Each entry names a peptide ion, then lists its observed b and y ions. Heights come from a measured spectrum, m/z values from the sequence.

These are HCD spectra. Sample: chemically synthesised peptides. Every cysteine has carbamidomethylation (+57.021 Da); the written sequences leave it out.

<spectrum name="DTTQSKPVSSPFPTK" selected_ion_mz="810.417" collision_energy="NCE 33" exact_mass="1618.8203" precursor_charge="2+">
<mz>959.520 345.213 1174.647 589.334 1087.615 763.398 533.220 217.082 147.113 248.160 1275.622 676.366 1031.500 752.904 446.188 702.380 492.282 318.130 1302.705 1403.753 862.467 857.436 544.311 661.315 480.263 651.856 944.468 758.368</mz>
<y>1.000 0.709 0.266 0.205 0.137 0.137 0.128 0.123 0.110 0.085 0.083 0.074 0.066 0.065 0.059 0.056 0.045 0.032 0.031 0.030 0.029 0.028 0.026 0.024 0.022 0.020 0.015 0.015</y>
<ann>"y9" "y3" "y11" "y5" "y10" "y7" "b5" "b2" "y1" "y2" "b12" "y6" "b10" "y14++" "b4" "y13++" "y4" "b3" "y12" "y13" "y8" "b8" "y10++" "b6" "y9++" "y12++" "b9" "b7"</ann>
</spectrum>

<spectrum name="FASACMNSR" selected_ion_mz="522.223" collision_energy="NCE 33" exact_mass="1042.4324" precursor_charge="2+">
<mz>825.334 667.265 738.302 896.371 219.113 507.234 334.136 376.194 175.119 306.145 262.151 369.655 413.171</mz>
<y>1.000 0.408 0.282 0.282 0.281 0.200 0.081 0.080 0.077 0.060 0.029 0.018 0.015</y>
<ann>"y7" "y5" "y6" "y8" "b2" "y4" "y5++" "y3" "y1" "b3" "y2" "y6++" "y7++"</ann>
</spectrum>

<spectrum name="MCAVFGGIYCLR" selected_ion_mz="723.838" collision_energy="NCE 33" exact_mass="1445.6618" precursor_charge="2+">
<mz>985.492 838.424 363.116 1155.598 292.078 1084.561 781.403 175.119 611.297 462.184 288.203 448.234 1315.629 723.295</mz>
<y>1.000 0.562 0.528 0.430 0.373 0.306 0.168 0.136 0.084 0.053 0.047 0.038 0.037 0.029</y>
<ann>"y8" "y7" "b3" "y10" "b2" "y9" "y6" "y1" "y4" "b4" "y2" "y3" "y11" "b7"</ann>
</spectrum>

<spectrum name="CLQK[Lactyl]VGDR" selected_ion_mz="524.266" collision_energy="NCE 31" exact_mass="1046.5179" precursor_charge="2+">
<mz>774.410 646.352 446.236 347.167 175.119 887.495 387.709 290.146 444.251 301.652 873.413</mz>
<y>1.000 0.552 0.532 0.519 0.379 0.132 0.050 0.042 0.034 0.007 0.006</y>
<ann>"y6" "y5" "y4" "y3" "y1" "y7" "y6++" "y2" "y7++" "b4++" "b7"</ann>
</spectrum>